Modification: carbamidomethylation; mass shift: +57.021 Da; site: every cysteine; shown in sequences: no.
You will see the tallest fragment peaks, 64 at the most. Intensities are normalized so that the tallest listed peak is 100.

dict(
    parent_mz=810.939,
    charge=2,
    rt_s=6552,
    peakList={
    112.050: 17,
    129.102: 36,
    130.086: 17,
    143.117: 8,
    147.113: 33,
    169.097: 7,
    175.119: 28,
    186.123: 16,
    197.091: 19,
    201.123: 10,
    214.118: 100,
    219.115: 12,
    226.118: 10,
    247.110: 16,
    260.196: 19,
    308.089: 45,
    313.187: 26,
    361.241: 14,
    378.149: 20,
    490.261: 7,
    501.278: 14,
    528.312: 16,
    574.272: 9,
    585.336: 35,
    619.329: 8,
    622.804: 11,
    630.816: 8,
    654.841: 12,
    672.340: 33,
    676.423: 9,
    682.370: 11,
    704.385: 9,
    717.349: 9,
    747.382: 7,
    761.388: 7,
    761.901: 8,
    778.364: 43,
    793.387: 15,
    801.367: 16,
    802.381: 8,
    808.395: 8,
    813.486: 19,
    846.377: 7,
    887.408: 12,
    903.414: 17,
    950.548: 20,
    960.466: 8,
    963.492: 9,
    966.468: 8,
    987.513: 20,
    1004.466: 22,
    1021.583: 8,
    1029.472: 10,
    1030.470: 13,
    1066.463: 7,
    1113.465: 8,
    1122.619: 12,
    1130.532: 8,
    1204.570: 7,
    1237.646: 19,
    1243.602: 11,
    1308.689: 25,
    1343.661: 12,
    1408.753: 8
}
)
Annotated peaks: 129.102 (y1-H2O), 130.086 (y1-NH3), 147.113 (y1), 186.123 (a2), 197.091 (b2-NH3), 214.118 (b2), 260.196 (y2), 313.187 (b3), 361.241 (y3), 574.272 (b11^2), 619.329 (y11^2), 630.816 (b12^2), 654.841 (y12^2), 672.340 (b13-H2O^2), 676.423 (y6), 704.385 (y13^2), 808.395 (b8), 813.486 (y7), 950.548 (y8), 1021.583 (y9), 1029.472 (b10-NH3), 1122.619 (y10), 1130.532 (b11-NH3), 1237.646 (y11), 1243.602 (b12-NH3), 1308.689 (y12), 1343.661 (b13-H2O)
Rank 1: VNVADTAHHTTLTIK (prob. 99%)
Elemental formula: C70H117N21O23
Calculated mass: 1619.8631 Da
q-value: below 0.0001
Observed mass: 1619.863 Da
Order taken from the database: V1-N2

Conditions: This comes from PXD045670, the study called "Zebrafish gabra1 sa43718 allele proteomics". Species: Danio rerio. Recorded for this sample: material: whole brain homogenate. The enzyme used for digestion was trypsin. The data come from Q Exactive.